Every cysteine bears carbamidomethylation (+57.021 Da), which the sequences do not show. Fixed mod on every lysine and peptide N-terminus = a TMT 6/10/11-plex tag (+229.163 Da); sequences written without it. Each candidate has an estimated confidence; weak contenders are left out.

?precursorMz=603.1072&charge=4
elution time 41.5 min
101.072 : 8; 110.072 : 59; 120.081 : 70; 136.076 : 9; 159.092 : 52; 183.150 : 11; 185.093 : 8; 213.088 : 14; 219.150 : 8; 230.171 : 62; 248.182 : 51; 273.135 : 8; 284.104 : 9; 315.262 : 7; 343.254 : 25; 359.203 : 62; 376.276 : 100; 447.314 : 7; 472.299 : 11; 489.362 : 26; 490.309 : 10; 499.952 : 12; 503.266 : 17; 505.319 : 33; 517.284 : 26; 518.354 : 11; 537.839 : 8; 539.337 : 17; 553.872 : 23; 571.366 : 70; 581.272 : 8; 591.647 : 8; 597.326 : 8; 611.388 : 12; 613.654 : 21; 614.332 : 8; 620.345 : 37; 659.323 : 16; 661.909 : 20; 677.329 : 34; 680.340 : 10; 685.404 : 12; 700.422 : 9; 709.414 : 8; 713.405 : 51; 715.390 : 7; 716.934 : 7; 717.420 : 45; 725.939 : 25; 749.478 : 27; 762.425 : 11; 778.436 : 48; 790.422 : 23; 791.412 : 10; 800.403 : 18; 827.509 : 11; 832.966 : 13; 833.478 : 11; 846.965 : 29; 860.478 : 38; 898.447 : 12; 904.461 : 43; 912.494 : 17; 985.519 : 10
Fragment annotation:
y1 +K	376.276
y2 +Y	539.337
y4 +PI	749.478
y5^2 +K	553.872
y6^2 +D	611.388
y7^2 +T	661.909
y8^2 +Q	725.939
b3 +AES	517.284
b4 +P	614.332
b5 +V	713.405
b6 +F	860.478
y8-H2O^2	716.934
y8-NH3^2	717.420
imm Q	101.072
imm F	120.081
imm Y	136.076
tag ion	230.171
Call: AESPVFVQTDKPIYK (confident)
Modified residues: only the fixed ones | Molecular formula: C104[13C]12H184N21[15N]3O30 | Precursor error: +3.0 ppm | Explained intensity: 36% | Neutral mass: 2408.400 Da | Order not fixed by the main ion series: A1-S3, P12-I13

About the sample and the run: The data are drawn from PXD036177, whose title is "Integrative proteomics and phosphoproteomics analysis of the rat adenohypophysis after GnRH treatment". Sample origin: Rattus norvegicus. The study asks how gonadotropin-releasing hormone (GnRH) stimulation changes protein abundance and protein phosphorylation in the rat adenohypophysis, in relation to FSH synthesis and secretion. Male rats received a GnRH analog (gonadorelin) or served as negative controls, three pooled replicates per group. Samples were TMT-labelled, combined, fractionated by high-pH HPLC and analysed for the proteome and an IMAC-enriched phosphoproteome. Sample conditions: material: adenohypophysis; multiplexed conditions: negative control and GnRH (gonadorelin) treated. Digestion was done with trypsin. Fragmentation by HCD; spectra measured on Q Exactive HF.